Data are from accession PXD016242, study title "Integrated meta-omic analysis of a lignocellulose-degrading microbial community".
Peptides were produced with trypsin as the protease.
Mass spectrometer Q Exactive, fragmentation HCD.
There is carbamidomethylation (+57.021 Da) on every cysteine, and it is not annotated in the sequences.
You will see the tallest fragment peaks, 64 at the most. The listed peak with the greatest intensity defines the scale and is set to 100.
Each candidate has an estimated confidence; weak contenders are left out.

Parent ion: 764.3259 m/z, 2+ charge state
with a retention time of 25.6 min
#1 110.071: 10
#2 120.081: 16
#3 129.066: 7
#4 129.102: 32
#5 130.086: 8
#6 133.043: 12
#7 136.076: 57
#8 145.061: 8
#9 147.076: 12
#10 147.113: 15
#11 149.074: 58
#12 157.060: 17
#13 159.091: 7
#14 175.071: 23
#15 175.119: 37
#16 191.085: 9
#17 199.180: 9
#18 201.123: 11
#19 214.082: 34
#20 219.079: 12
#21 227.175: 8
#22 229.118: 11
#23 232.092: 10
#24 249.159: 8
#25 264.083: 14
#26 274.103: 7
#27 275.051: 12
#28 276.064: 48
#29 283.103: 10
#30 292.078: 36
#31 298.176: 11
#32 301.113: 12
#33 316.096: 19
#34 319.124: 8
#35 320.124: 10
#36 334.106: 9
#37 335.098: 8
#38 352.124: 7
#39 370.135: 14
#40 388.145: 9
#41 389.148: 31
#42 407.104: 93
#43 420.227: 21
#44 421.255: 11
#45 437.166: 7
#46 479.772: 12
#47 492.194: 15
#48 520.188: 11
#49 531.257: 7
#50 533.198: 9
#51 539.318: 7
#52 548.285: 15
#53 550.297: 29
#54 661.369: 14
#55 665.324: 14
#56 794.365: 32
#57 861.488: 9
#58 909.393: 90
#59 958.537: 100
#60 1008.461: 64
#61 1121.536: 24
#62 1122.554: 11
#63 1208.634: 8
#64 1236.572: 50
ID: MCDLVDEDEFVR (99%)
PTMs: only the fixed ones
Molecular formula: C63H98N16O24S2
Theoretical neutral mass: 1526.6381 Da
Precursor error: -0.6 ppm
Explained intensity: 43%
Bonds covered: 9 of 11
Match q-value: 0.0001
From protein: Adenylosuccinate synthetase (purA, A3DK09)
Organism: Acetivibrio thermocellus
Residues the ladder does not order: M1-C2, F10-V11
Identified fragments:
#1 110.071: 10 ?
#2 120.081: 16 immonium F
#3 129.066: 7 ?
#4 129.102: 32 ?
#5 130.086: 8 ?
#6 133.043: 12 immonium C(cam)
#7 136.076: 57 ?
#8 145.061: 8 ?
#9 147.076: 12 ?
#10 147.113: 15 ?
#11 149.074: 58 ?
#12 157.060: 17 ?
#13 159.091: 7 ?
#14 175.071: 23 ?
#15 175.119: 37 y_1
#16 191.085: 9 ?
#17 199.180: 9 ?
#18 201.123: 11 ?
#19 214.082: 34 ?
#20 219.079: 12 ?
#21 227.175: 8 ?
#22 229.118: 11 ?
#23 232.092: 10 ?
#24 249.159: 8 ?
#25 264.083: 14 a_2
#26 274.103: 7 ?
#27 275.051: 12 ?
#28 276.064: 48 ?
#29 283.103: 10 ?
#30 292.078: 36 b_2
#31 298.176: 11 ?
#32 301.113: 12 ?
#33 316.096: 19 ?
#34 319.124: 8 ?
#35 320.124: 10 ?
#36 334.106: 9 ?
#37 335.098: 8 ?
#38 352.124: 7 ?
#39 370.135: 14 ?
#40 388.145: 9 ?
#41 389.148: 31 int(CDL)
#42 407.104: 93 b_3
#43 420.227: 21 ?
#44 421.255: 11 y_3
#45 437.166: 7 ?
#46 479.772: 12 ?
#47 492.194: 15 a_4
#48 520.188: 11 b_4
#49 531.257: 7 ?
#50 533.198: 9 ?
#51 539.318: 7 ?
#52 548.285: 15 ?
#53 550.297: 29 y_4
#54 661.369: 14 ?
#55 665.324: 14 y_5
#56 794.365: 32 y_6
#57 861.488: 9 ?
#58 909.393: 90 y_7
#59 958.537: 100 ?
#60 1008.461: 64 y_8
#61 1121.536: 24 y_9
#62 1122.554: 11 ?
#63 1208.634: 8 ?
#64 1236.572: 50 y_10
Further peaks fit a co-eluting peptide: SSGSSYPSLLQCLK [z=2] - 147.11 (y_1); 175.07 (b_2); 232.09 (b_3); 319.12 (b_4); 420.23 (y_3); 548.29 (y_4); 661.37 (y_5); 861.49 (y_7); 958.54 (y_8); 1208.63 (y_10)